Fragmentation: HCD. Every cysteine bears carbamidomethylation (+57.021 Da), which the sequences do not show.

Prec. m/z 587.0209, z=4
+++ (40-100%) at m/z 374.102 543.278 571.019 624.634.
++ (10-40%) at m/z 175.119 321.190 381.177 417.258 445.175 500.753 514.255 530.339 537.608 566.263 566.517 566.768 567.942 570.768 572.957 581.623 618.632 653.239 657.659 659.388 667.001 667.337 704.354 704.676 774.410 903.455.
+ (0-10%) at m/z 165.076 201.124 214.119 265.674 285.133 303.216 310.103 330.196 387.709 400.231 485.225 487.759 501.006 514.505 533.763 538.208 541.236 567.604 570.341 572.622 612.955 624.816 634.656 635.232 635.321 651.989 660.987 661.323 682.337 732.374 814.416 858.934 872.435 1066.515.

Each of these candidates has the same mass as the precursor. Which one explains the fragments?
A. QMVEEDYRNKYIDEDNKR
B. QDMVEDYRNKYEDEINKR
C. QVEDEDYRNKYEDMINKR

The peptide is QDMVEDYRNKYEDEINKR (B). Matched ions (b and y): 4 for A, 17 for B and 5 for C.

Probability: 90%
Ion assignments: y1 175.119 | y2 303.216 | y3 417.258 | y4 530.339 | y4++ 265.674 | y5 659.388 | y5++ 330.196 | y6 774.410 | y6++ 387.709 | y7 903.455 | y8 1066.515 | y8++ 533.763 | y12++ 814.416 | y12+++ 543.278 | y13+++ 581.623 | y14+++ 624.634 | y15+++ 657.659 | y3-NH3 400.231 | y5-H2O++ 321.190